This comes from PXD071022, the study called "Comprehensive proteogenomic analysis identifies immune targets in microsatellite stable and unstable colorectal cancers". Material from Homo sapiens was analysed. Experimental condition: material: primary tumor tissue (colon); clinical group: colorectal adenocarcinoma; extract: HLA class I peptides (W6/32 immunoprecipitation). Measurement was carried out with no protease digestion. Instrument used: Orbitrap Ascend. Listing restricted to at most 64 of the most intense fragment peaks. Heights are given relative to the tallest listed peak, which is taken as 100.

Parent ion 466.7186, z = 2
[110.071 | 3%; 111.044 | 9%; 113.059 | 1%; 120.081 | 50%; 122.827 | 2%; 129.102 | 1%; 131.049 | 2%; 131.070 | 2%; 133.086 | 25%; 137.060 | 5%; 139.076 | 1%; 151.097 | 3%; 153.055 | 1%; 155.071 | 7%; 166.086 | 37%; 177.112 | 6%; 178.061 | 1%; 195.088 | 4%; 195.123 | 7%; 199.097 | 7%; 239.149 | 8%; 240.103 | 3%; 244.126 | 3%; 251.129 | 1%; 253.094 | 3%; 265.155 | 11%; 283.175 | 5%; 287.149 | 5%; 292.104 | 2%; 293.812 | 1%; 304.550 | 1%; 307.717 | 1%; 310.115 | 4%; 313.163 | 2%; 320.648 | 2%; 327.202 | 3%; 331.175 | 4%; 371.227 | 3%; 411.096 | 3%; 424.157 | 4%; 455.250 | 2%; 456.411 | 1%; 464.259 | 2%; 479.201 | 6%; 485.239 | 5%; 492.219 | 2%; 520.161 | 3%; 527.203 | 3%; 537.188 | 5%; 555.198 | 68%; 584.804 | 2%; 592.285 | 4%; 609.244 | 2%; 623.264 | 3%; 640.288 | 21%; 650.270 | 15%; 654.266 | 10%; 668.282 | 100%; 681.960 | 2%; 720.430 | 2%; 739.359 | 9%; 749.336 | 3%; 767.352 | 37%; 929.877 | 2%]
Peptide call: GHDGGMIVF
Confidence: secure
Modifications: none; Precursor mass error: +0.5 ppm; Share of listed intensity explained: 69%; Bond coverage: 6 of 8; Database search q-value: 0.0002; Source protein: Coatomer subunit alpha (COPA, P53621); Position in protein: 309-317; Observed mass: 931.423 Da; Order not shown by the fragments: G1-H2
Annotated peaks:
ion	m/z
y1	166.09
y2	265.16
b2	195.09
b3	310.12
b5	424.16
b6	555.20
b7	668.28
b8	767.35
b3-H2O	292.10
b6-H2O	537.19
b7-H2O	650.27
b8-H2O	749.34
a6	527.20
a7	640.29
a8	739.36
internal-HD	253.09
immonium H	110.07
immonium F	120.08